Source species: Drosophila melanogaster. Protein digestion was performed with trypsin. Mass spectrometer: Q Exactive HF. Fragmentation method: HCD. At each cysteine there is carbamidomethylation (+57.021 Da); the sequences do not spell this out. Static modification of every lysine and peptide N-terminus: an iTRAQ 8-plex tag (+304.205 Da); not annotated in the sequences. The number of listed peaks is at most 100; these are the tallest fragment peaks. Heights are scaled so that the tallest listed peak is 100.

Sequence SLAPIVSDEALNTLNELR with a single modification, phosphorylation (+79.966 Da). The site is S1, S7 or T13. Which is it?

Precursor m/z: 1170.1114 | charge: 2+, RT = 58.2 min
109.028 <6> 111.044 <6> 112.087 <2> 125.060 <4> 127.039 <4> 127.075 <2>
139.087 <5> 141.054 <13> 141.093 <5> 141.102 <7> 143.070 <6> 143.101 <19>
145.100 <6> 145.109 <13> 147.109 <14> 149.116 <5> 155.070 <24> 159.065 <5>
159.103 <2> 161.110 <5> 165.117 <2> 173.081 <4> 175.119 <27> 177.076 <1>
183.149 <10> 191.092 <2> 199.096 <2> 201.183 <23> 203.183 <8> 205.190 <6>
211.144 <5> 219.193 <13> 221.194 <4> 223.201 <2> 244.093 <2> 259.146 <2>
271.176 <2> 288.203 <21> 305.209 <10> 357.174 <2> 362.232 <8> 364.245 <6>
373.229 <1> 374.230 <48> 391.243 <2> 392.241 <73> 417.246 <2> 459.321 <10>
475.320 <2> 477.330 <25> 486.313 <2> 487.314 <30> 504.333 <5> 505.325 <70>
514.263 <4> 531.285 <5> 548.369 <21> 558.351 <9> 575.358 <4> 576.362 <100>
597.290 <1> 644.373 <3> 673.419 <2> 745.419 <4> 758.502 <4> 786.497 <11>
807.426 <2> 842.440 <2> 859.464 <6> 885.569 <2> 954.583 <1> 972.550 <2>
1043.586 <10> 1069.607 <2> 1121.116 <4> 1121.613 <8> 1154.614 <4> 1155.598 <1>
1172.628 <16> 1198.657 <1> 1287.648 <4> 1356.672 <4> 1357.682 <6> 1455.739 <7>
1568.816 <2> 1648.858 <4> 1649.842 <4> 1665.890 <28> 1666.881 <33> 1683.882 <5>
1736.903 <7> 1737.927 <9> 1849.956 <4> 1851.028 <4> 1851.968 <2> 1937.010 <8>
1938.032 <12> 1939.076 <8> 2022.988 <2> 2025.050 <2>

The assignment to S7 agrees with b1 at 392.241, b2 at 505.325 and b3 at 576.362, while the assignment to S1 does not. The ion evidence from y7 at 859.464, y9 at 1043.586 and y10 at 1172.628 matches a modified S7 and not a modification on T13. It is on S7, making the peptide SLAPIVS[Phospho]DEALNTLNELR.

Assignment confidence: 99%
Fragment assignments:
* 112.087 = Imm-R-NH3
* 175.119 = y1
* 183.149 = internal PI-CO
* 211.144 = internal PI
* 244.093 = internal NE
* 271.176 = y2-NH3
* 288.203 = y2
* 357.174 = internal LNE
* 364.245 = a1
* 392.241 = b1
* 417.246 = y3
* 477.330 = a2
* 487.314 = b2-H2O
* 505.325 = b2
* 514.263 = y4-NH3
* 531.285 = y4
* 548.369 = a3
* 558.351 = b3-H2O
* 576.362 = b3
* 644.373 = y5
* 673.419 = b4
* 745.419 = y6
* 758.502 = a5
* 786.497 = b5
* 842.440 = y7-NH3
* 859.464 = y7
* 885.569 = b6
* 954.583 = b7-H3PO4
* 972.550 = y8
* 1043.586 = y9
* 1069.607 = b8-H3PO4
* 1121.116 = p-H3PO4²⁺
* 1121.613 = p-H3PO4²⁺ 13C
* 1154.614 = y10-H2O
* 1155.598 = y10-NH3
* 1172.628 = y10
* 1198.657 = b9-H3PO4
* 1287.648 = y11
* 1356.672 = y12-H3PO4
* 1357.682 = y12-H3PO4 13C
* 1455.739 = y13-H3PO4
* 1568.816 = y14-H3PO4
* 1665.890 = y15-H3PO4
* 1666.881 = y15-H3PO4 13C
* 1736.903 = y16-H3PO4